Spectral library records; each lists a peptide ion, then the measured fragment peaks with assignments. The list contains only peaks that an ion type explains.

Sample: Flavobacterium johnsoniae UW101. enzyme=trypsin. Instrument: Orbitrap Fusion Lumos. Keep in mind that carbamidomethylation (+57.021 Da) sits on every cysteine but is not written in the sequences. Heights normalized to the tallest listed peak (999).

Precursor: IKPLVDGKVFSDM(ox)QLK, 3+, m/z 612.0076
147.112	128	y1
225.159	47	b2-NH3
242.186	283	b2
260.197	82	y2
301.151	52	int. DGK
310.212	189	int. PLV
371.228	39	y3-NH3
388.252	27	y3
400.218	69	int. VDGK
425.238	368	int. PLVD
471.291	84	y4-CH4SO
482.259	36	int. PLVDG
531.615	94	y14^3
535.289	210	y4
547.287	24	y9-H2O^2
552.803	46	y10-CH4SO^2
574.310	31	y15^3
574.648	49	y15^3 iso1
584.803	115	y10^2
610.354	272	int. PLVDGK
642.317	140	y11^2
650.315	61	y5
659.852	127	y12-CH4SO^2
673.349	116	y6-CH4SO
682.844	32	y12-H2O^2
691.851	300	y12^2
716.391	86	y13-CH4SO^2
737.347	332	y6
748.393	167	y13^2
748.893	175	y13^2 iso1
764.920	627	y14-CH4SO^2
787.913	97	b14^2
796.918	919	y14^2
797.420	999	y14^2 iso1
820.417	342	y7-CH4SO
866.399	24	y7-H2O
884.414	657	y7
919.484	286	y8-CH4SO
983.481	416	y8
1047.578	40	y9-CH4SO
1104.598	151	y10-CH4SO
1111.577	54	y9
1168.595	245	y10
1219.623	224	y11-CH4SO
1265.605	28	y11-H2O
1283.622	311	y11
1318.693	126	y12-CH4SO
1382.693	135	y12
Assignment confidence: 99%

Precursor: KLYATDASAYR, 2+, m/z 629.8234
136.075	48	Y immonium
175.118	77	y1
207.112	25	int. YA-CO
214.190	28	a2
224.175	67	b2-H2O
225.159	41	b2-NH3
235.106	22	int. YA
242.185	83	b2
249.159	19	int. LY-CO
277.154	16	int. LY
321.155	18	y2-NH3
377.253	37	a3
387.237	50	b3-H2O
388.220	12	b3-NH3
405.248	54	b3
409.219	14	y3
448.289	24	a4
476.286	29	b4
496.250	36	y4
567.286	245	y5
620.818	31	p-H2O^2
621.312	44	p-NH3^2
682.313	105	y6
692.362	21	b6
783.360	286	y7
836.391	24	y8-H2O
854.396	430	y8
999.448	54	y9-H2O
1017.459	999	y9
1084.535	12	b10
1112.533	28	y10-H2O
1130.543	425	y10
Assignment confidence: 99%

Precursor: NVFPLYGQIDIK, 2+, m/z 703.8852
129.102	41	y1-H2O
130.086	26	y1-NH3
136.075	22	Y immonium
147.112	73	y1
183.149	161	int. PL-CO
186.086	32	int. GQ
186.123	999	a2
197.092	12	b2-NH3
211.143	127	int. PL
214.118	452	b2
217.133	54	int. FP-CO
242.186	11	y2-H2O
245.128	60	int. FP
260.196	135	y2
343.176	53	b3-H2O
344.160	41	b3-NH3
349.150	75	int. YGQ
357.176	13	int. QID
358.212	30	int. FPL
361.186	230	b3
374.207	46	int. PLY
375.223	56	y3
414.197	45	int. GQID
431.229	25	int. PLYG
462.234	31	int. LYGQ
470.297	14	y4-H2O
488.307	63	y4
521.276	16	int. FPLY
523.797	85	y9^2
559.286	130	int. PLYGQ
597.329	33	y10^2
599.341	14	y5-NH3
616.366	25	y5
672.369	88	int. PLYGQI
673.385	213	y6
836.448	339	y7
949.532	170	y8
1028.570	27	y9-H2O
1029.558	18	y9-NH3
1046.584	602	y9
1193.651	143	y10
Assignment confidence: 99%

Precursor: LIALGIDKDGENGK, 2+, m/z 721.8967
129.102	110	y1-H2O
185.128	152	int. IA
199.180	719	a2
227.175	678	b2
298.213	625	b3
504.245	222	y5
516.755	199	y10^2
573.294	274	y11^2
608.810	444	y12^2
665.360	132	y13^2
665.855	159	y13^2 iso1
747.364	166	y7
862.390	247	y8
975.471	225	y9
1014.480	131	y10-H2O
1032.494	999	y10
1145.568	147	y11
1146.580	197	y11 iso1
1199.602	139	y12-NH3
1216.618	634	y12
Assignment confidence: 99%